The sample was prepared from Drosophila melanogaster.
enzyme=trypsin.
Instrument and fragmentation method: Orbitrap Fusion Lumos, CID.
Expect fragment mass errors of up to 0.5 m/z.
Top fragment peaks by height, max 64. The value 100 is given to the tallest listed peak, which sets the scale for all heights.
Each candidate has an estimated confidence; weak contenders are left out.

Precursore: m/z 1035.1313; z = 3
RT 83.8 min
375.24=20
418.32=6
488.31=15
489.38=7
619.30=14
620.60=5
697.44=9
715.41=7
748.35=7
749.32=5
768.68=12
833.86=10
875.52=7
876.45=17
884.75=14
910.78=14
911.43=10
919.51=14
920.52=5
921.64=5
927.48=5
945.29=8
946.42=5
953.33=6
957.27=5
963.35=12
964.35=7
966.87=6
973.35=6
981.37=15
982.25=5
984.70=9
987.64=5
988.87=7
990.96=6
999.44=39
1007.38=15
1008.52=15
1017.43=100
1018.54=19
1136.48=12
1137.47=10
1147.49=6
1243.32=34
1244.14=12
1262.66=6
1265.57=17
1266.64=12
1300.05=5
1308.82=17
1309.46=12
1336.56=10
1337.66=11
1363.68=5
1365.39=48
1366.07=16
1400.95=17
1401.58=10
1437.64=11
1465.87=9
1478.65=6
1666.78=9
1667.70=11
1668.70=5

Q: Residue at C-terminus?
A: R, that is, arginine.

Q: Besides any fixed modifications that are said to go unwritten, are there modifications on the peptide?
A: Yes. The peptide carries the following: a TMTpro tag on the N-terminus.

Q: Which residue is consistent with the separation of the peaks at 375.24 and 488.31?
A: gap=113.07; residue=leucine or isoleucine (L/I); residue mass=113.08

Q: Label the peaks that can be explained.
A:
375.24,y3
418.32,b1
488.31,y4
489.38,b2
619.30,y5
748.35,y6
768.68,b12(2+)
833.86,b13(2+)
875.52,b14-18(2+)
876.45,y7
884.75,b14(2+)
919.51,b6
920.52,b6 iso1
984.70,b16(2+)
1007.38,y8
1136.48,y9
1137.47,y9 iso1
1147.49,b8
1243.32,b20(2+)
1262.66,b9
1265.57,y10
1266.64,y10 iso1
1308.82,b21(2+)
1336.56,y11
1363.68,b10
1365.39,b22(2+)
1400.95,b23(2+)
1437.64,y12
1478.65,b11
1666.78,b13
1667.70,b13 iso1

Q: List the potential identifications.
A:
1) (+304.21)-IAADEDIDDTDGMTAEEMQEMLAER, probability 0.99

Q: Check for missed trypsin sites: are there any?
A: No missed cleavages.